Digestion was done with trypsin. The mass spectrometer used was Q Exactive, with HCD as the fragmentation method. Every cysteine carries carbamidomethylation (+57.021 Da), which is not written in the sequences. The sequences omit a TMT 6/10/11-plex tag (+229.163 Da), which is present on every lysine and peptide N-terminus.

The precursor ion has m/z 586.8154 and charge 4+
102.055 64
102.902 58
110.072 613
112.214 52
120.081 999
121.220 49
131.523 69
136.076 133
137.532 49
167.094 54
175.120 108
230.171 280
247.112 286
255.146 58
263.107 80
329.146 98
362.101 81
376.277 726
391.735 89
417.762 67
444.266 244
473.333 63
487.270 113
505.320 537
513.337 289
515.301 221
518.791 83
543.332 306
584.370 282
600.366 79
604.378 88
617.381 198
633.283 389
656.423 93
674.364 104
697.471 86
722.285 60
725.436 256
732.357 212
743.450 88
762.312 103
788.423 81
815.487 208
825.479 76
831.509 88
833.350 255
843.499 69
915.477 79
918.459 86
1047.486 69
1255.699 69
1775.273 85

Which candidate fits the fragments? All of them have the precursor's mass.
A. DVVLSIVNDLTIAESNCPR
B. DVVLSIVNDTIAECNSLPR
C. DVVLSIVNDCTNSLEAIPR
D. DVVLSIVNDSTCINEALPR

A

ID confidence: 99%
Fragment assignments:
102.055	Imm-E
175.120	y(1)
230.171	cleaved tag
255.146	y(2)-NH3
329.146	int(VND)
444.266	b(2)
543.332	b(3)
633.283	y(5)
656.423	b(4)
725.436	b(5)-H2O
743.450	b(5)
762.312	y(6)
833.350	y(7)
1047.486	y(9)